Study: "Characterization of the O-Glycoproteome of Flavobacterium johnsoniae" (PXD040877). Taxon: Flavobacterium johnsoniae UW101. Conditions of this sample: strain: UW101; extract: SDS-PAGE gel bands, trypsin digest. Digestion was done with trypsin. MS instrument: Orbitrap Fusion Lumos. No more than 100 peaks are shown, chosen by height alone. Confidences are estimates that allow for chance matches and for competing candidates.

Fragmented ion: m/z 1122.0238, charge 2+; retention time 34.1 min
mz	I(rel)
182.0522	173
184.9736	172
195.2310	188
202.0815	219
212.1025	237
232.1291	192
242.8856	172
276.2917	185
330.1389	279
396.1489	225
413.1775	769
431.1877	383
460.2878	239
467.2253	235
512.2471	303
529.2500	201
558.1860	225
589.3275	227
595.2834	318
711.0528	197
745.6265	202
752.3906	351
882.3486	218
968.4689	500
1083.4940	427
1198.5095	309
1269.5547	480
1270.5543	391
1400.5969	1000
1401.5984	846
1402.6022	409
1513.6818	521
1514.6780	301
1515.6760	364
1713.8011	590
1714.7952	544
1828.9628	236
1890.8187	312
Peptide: SNQTVSLIMADDSEYEQKGK
Posterior probability: 99%
Could also be: nothing close
Modifications: none
Chemical formula: C93H151N25O37S
Monoisotopic mass: 2242.0423 Da
Error: -4.1 ppm
Matched intensity: 72%
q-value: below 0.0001
Protein: Efflux transporter, RND family, MFP subunit (Fjoh_3228, A5FEW7)
Protein positions: 236-255
Order not shown by the fragments: S1-N2, S6-L7, S13-E14, Q17-K20
Identified fragments: 202.0815 -> b2, 330.1389 -> b3, 413.1775 -> b4-H2O, 431.1877 -> b4, 460.2878 -> y4, 512.2471 -> b5-H2O, 589.3275 -> y5, 752.3906 -> y6, 968.4689 -> y8, 1083.4940 -> y9, 1198.5095 -> y10, 1269.5547 -> y11, 1270.5543 -> y11 isotope, 1400.5969 -> y12, 1401.5984 -> y12 isotope, 1402.6022 -> y12 2nd isotope, 1513.6818 -> y13, 1514.6780 -> y13 isotope, 1515.6760 -> y13 2nd isotope, 1713.8011 -> y15, 1714.7952 -> y15 isotope